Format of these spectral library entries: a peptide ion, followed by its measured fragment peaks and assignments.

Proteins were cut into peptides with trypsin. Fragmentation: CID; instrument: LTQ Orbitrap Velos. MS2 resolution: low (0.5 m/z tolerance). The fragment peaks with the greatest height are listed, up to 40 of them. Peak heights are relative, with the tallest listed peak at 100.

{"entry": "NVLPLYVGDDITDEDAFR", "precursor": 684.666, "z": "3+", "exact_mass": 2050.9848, "mz_array": [327.1, 341.0, 342.0, 355.0, 356.0, 429.0, 430.1, 508.3, 589.2, 600.5, 627.5, 637.4, 649.3, 650.9, 666.4, 667.4, 668.5, 672.8, 675.5, 676.6, 700.4, 702.4, 752.3, 753.3, 781.3, 799.6, 800.5, 849.4, 852.4, 853.4, 854.5, 863.6, 865.8, 866.5, 911.2, 919.9, 920.6, 939.4, 940.0, 1086.5], "intensity_array": [11, 46, 20, 19, 10, 100, 40, 9, 16, 20, 48, 12, 10, 16, 32, 41, 21, 12, 11, 11, 24, 11, 32, 12, 12, 32, 11, 27, 15, 57, 38, 50, 19, 11, 17, 23, 23, 12, 11, 19], "ion": ["b3", "", "", "", "", "", "", "y4", "", "b11++", "y11++", "y5", "", "b12++", "", "", "", "", "", "", "b6", "", "y6", "y6 isotope", "", "b7", "b7 isotope", "", "", "y7", "y7 isotope", "y15++", "b16++", "", "", "y16++", "", "b17++", "", "b10"]}
Reliability: 99%

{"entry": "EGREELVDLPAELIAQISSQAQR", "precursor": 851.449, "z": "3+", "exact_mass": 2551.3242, "mz_array": [374.2, 589.4, 590.4, 598.6, 670.1, 676.4, 677.4, 712.5, 713.5, 726.6, 768.7, 783.2, 789.5, 818.7, 824.6, 825.7, 833.3, 834.2, 839.8, 882.7, 889.4, 917.5, 925.9, 926.8, 939.2, 974.0, 982.8, 983.6, 988.5, 989.6, 1017.4, 1026.3, 1041.6, 1081.1, 1090.4, 1091.2, 1125.5, 1126.4, 1189.8, 1190.6], "intensity_array": [15, 50, 13, 16, 12, 65, 13, 12, 12, 33, 15, 27, 16, 26, 16, 12, 17, 17, 17, 61, 24, 30, 20, 15, 66, 18, 64, 13, 26, 21, 16, 14, 13, 16, 61, 17, 24, 49, 100, 20], "ion": ["y3", "y5", "y5 isotope", "", "b12++", "y6", "y6 isotope", "", "", "b13++", "", "b14++", "y7", "b15++", "", "", "", "", "", "b16++", "", "y8", "", "", "b17++", "", "b18++", "", "y9", "", "", "b19++", "", "", "b20++", "", "b21++", "", "b22++", ""]}
Reliability: 99%

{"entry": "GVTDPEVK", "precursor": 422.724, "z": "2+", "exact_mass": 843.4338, "mz_array": [129.0, 157.0, 246.2, 258.0, 288.3, 331.6, 344.7, 364.8, 373.4, 393.3, 401.2, 402.1, 404.3, 405.2, 410.5, 413.7, 416.2, 462.4, 472.3, 481.3, 490.5, 568.7, 569.5, 587.3, 688.4, 698.3], "intensity_array": [4, 6, 1, 2, 1, 1, 6, 3, 3, 3, 2, 1, 1, 2, 9, 100, 4, 1, 4, 1, 2, 2, 2, 6, 56, 3], "ion": ["", "b2", "", "b3", "", "", "y6++", "", "", "", "", "", "", "", "", "p-H2O++", "", "", "y4", "", "", "", "", "y5", "y6", "b7"]}
Reliability: 99%